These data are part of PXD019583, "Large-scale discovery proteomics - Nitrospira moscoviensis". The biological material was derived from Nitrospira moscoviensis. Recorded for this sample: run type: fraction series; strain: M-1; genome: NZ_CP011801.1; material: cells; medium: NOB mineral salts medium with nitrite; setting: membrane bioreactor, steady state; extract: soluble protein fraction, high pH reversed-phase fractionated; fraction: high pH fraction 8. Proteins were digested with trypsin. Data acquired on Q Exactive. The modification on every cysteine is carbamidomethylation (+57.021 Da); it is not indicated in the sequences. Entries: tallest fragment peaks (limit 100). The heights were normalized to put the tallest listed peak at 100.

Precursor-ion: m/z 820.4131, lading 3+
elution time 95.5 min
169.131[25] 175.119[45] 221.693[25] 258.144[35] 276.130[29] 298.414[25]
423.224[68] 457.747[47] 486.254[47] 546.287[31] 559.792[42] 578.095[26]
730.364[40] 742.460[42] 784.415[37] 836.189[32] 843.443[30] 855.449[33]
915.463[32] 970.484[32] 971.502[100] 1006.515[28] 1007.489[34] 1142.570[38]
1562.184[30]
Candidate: LHHDQVLAGFAGATADAFTLFEK
Match confidence: highly likely, 90%
PTMs: none
Calculated monoisotopic mass: 2458.2281 Da
Bonds covered: 10 of 22
Protein match: ATP-dependent protease subunit HslV (hslV, A0A0K2G6S8)
Measured neutral mass: 2458.217 Da
Order taken from the database: L1-V6, A11-A13, T14-A15, F18-L20, F21-K23
Ions assigned:
258.144  y2-H2O+
423.224  y3+
457.747  b8++
486.254  b9++
559.792  b10++
730.364  b6+
784.415  y6+
843.443  b7+
855.449  y7+
970.484  y8+
971.502  b9+
1142.570  y10+